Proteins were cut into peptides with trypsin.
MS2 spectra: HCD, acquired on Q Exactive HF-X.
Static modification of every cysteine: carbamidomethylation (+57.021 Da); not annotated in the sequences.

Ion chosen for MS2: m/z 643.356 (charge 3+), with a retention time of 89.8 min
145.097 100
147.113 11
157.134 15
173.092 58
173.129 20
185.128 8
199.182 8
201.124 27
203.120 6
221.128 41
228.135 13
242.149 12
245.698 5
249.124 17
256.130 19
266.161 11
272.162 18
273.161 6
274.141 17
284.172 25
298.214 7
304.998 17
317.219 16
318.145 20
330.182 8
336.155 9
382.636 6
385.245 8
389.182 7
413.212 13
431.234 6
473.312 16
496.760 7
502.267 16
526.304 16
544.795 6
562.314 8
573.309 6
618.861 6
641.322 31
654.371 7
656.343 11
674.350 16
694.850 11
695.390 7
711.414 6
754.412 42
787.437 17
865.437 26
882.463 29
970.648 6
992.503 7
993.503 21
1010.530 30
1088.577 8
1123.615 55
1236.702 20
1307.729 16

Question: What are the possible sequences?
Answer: TATFSIAILQQLDLEHK 99%

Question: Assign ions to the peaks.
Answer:
145.097 → a2
147.113 → y1
157.134 → internal-IA-CO
173.092 → b2
173.129 → internal-SI-CO
185.128 → internal-IA
201.124 → internal-SI
221.128 → internal-TF-CO
242.149 → internal-LQ
249.124 → internal-TF
256.130 → b3-H2O
266.161 → y2-H2O
272.162 → internal-SIA
274.141 → b3
284.172 → y2
298.214 → internal-IAI
318.145 → internal-TFS-H2O
336.155 → internal-TFS
385.245 → internal-SIAI
413.212 → y3
496.760 → y8-H2O(2+)
526.304 → y4
562.314 → y9(2+)
618.861 → y10(2+)
641.322 → y5
654.371 → y11(2+)
674.350 → b7-H2O
754.412 → y6
787.437 → b8-H2O
865.437 → y7-NH3
882.463 → y7
992.503 → y8-H2O
993.503 → y8-NH3
1010.530 → y8
1123.615 → y9
1236.702 → y10
1307.729 → y11

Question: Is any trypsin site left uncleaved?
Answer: It has none.

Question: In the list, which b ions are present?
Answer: b2 and b3.

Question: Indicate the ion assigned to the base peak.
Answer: The signal at m/z 145.097 is annotated a2: the first 2 residues (TA), charge 1+, minus CO.

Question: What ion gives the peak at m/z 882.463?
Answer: The ion at m/z 882.463 is y7, corresponding to the last 7 residues (QLDLEHK), charge 1+.